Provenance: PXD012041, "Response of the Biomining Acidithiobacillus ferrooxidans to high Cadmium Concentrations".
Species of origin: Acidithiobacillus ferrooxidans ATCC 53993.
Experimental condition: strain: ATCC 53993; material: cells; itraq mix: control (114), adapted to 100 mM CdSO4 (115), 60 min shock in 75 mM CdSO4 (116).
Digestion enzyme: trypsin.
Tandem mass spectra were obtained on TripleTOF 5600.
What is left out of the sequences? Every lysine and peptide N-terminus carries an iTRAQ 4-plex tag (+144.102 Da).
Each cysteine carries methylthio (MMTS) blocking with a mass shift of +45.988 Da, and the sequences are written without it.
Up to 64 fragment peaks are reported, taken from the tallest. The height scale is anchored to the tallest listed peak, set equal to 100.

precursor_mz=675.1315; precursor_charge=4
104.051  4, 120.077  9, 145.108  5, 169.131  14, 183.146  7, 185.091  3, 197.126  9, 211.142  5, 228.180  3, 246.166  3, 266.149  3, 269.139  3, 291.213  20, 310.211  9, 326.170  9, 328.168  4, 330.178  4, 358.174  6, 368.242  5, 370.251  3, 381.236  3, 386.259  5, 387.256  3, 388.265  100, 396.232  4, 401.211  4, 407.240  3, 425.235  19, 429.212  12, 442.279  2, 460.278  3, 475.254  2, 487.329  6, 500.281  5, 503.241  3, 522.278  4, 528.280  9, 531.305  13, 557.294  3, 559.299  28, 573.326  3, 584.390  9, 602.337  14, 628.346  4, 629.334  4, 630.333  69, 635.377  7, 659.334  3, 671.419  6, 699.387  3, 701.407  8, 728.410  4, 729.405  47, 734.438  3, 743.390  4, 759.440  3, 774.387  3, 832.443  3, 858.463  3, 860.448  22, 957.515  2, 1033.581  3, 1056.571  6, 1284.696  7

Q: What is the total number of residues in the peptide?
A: Residue count: 24.

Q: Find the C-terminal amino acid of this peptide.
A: Lysine [K].

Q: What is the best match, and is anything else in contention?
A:
- GPPYAVMPVIDPIVAGTGFSPVPK: 99%

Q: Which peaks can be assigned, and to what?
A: imm M 104.05; cleaved tag 145.11; internal-SP 185.09; internal-PI 211.14; y1 291.21; internal-PVI 310.21; internal-IDP 326.17; internal-VMP 328.17; internal-PPY 358.17; a3 368.24; y2 388.27; b3 396.23; internal-PPYA 429.21; y3 487.33; internal-PPYAV 528.28; a4 531.31; b4 559.30; y4 584.39; y11++ 602.34; b5 630.33; internal-PVIDPI 635.38; y5 671.42; a6 701.41; b6 729.41; b7 860.45; b8 957.52; y9 1033.58; b9 1056.57; b11 1284.70

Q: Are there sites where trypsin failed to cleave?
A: No.

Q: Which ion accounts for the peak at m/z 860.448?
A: For m/z 860.448, the assignment is b7: the first 7 residues (GPPYAVM), charge 1+.

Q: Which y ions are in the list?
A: y1, y2, y3, y4, y5, y9 and y11.